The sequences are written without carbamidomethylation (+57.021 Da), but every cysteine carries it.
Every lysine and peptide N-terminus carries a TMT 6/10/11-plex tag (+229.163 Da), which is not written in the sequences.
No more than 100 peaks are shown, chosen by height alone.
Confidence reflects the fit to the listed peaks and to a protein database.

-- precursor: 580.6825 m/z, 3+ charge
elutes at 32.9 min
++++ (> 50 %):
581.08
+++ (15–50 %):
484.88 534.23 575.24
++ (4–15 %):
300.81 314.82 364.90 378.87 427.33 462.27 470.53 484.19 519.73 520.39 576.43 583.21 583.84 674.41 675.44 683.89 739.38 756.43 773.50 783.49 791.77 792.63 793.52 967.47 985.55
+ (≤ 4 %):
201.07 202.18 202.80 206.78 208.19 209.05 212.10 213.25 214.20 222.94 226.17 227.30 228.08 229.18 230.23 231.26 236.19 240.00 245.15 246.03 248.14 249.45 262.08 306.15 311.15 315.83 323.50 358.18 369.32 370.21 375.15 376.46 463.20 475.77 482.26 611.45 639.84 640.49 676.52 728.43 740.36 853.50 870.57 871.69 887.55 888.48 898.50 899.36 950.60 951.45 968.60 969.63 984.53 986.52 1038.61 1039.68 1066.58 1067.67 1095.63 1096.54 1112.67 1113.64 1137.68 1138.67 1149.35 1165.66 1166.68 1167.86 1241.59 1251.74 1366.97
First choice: RLEQPNVVISLSR
Confidence: confident, 99%
Modified residues: only the fixed ones | Molecular formula: C73[13C]4H135N22[15N]O22 | Mass error: +0.0 ppm | Bonds covered: 10 of 12 | Order taken from the database: R1-E3
Fragment assignments: 262.08 is y2 | 375.15 is y3 | 462.27 is y4 | 575.24 is y5 | 674.41 is y6 | 773.50 is y7 | 887.55 is y8 | 984.53 is y9 | 1112.67 is y10 | 314.82 is b3^2 | 756.43 is b4 | 853.50 is b5 | 427.33 is b5^2 | 967.47 is b6 | 484.19 is b6^2 | 1066.58 is b7 | 534.23 is b7^2 | 1165.66 is b8 | 583.21 is b8^2 | 639.84 is b9^2 | 683.89 is b10^2 | 783.49 is b12^2 | 245.15 is y2-NH3 | 482.26 is b2-NH3 | 611.45 is b3-NH3 | 739.38 is b4-NH3 | 728.43 is a4 | 378.87 is b4^2 or y7-NH3^2 | 463.20 is y4 M+1 | 576.43 is y5 M+1 | 740.36 is b4-NH3 M+1 | 968.60 is b6 M+1 | 1113.64 is y10 M+1

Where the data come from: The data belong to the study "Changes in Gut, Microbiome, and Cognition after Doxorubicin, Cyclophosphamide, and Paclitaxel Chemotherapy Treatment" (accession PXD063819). Sample organism: Mus musculus. Mice were treated with chemotherapy (doxorubicin, cyclophosphamide and paclitaxel) to relate intestinal inflammation, gut microbiome changes and cognitive changes. Proteins were quantified in one TMT multiplex combining treated and control samples, split into basic-pH super-fractions. Proteolysis was carried out with trypsin. Tandem mass spectra were obtained on Orbitrap Eclipse. Fragments were measured at unit resolution, so match them within 0.5 m/z.